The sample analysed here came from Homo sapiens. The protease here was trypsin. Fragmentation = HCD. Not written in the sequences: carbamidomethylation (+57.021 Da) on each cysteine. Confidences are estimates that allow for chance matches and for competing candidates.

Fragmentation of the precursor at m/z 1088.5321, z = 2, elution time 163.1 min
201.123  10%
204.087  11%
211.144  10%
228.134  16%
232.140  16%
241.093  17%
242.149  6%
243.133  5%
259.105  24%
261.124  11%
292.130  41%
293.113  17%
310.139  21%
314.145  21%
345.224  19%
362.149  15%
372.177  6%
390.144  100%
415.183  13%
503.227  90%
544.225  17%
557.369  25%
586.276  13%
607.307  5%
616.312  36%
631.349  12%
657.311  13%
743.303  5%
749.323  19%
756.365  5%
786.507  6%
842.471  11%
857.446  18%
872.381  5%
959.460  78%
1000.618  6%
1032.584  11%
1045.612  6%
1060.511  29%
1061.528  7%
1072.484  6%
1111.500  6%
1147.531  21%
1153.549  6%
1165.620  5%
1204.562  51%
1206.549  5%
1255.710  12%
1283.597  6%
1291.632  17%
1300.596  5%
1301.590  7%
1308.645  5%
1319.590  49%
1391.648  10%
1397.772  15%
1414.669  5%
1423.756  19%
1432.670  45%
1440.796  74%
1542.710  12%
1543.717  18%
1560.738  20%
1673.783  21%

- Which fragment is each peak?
  232.140 (y2); 345.224 (y3); 749.323 (y6); 959.460 (y8); 1060.511 (y9); 1147.531 (y10); 1204.562 (y11); 1319.590 (y12); 1432.670 (y13); 1560.738 (y14); 259.105 (b2); 390.144 (b3); 503.227 (b4); 616.312 (b5); 857.446 (b7); 1414.669 (y13-H2O); 1542.710 (y14-H2O); 1543.717 (y14-NH3); 241.093 (b2-H2O); 362.149 (a3); 211.144 (internal PI); 242.149 (internal LQ); 415.183 (internal EDIG)

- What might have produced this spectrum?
  [+43.0058]-TNMLLQLDGSTPICEDIGR - 99%

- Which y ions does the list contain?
  y2, y3, y6, y8, y9, y10, y11, y12, y13 and y14.

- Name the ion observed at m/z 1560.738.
  Assignment for m/z 1560.738: y14, i.e. the last 14 residues (QLDGSTPICEDIGR), charge 1+.